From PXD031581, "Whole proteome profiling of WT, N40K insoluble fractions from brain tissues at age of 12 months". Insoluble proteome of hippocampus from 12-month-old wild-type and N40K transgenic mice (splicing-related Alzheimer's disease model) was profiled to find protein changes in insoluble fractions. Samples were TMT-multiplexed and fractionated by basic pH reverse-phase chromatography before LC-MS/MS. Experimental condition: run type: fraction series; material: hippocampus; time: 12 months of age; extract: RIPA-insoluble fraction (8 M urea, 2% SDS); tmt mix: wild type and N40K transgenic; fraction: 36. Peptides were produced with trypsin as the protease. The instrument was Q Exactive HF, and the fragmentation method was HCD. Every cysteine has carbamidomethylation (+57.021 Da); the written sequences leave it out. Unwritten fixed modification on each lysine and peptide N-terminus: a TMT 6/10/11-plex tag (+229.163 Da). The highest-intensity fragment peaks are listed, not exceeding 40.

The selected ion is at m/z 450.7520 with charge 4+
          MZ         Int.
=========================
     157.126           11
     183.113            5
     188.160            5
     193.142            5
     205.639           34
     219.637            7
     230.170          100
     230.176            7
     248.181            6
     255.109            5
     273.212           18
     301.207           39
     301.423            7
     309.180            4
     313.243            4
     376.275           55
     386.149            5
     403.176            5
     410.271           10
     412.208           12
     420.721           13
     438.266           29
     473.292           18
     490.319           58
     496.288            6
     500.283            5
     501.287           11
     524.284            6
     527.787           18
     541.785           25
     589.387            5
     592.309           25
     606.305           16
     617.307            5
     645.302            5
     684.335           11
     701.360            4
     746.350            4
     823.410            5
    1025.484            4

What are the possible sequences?
AHMDRLEEVNK
Confidence: 99%
Other contenders: nothing close

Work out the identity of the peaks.
tag ion 230.170, y2+ 490.319, y1+ 376.275, b1+ 301.207, b2+ 438.266, b7++ 541.785, y2-NH3+ 473.292, a1+ 273.212, b8++ 606.305, b5++ 420.721, b5-NH3++ 412.208, b4+ 684.335, a2+ 410.271, b2++ 219.637, MDR internal 403.176, y3+ 589.387, b5-NH3+ 823.410

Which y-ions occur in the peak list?
y1, y2 and y3.

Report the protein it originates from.
Nitric oxide synthase 1 (Nos1, Q9Z0J4), residues 376 to 386 (not unique: other genes encoding it, 1).

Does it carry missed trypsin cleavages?
Missed sites: 1, after R5.

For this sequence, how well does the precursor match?
That is an error of +1.3 ppm, since the calculated m/z is 450.7514.